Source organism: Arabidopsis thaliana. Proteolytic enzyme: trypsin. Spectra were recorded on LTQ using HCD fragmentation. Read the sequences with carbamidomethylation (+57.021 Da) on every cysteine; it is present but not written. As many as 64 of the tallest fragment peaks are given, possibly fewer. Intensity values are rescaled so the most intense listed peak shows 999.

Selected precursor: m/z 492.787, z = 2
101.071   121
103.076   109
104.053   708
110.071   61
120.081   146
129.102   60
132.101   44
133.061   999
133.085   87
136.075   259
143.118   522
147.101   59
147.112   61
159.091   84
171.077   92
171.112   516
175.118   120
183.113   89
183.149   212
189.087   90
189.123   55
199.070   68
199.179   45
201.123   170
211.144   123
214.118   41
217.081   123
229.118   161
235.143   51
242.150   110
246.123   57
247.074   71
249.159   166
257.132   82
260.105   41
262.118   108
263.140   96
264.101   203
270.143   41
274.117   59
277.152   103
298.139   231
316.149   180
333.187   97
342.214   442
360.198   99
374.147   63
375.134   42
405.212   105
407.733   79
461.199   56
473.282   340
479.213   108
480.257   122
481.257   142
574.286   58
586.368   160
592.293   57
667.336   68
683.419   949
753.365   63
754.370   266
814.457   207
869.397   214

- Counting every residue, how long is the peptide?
  9 amino acid residues.

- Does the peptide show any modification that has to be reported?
  No modifications to list.

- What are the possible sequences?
  AVMPILQGR 99%

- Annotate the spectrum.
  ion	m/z
imm Q	101.07
imm M	104.05
a2	143.12
b2	171.11
y1	175.12
y6++	342.21
y3	360.20
y7++	407.73
y4	473.28
y5	586.37
y6	683.42
y7	814.46
Likely interfering peptide: IDSWFGTR, 2+, precursor 491.24. Ions: b2 229.12, b3 316.15, y3 333.19, y4 480.26, y6 753.37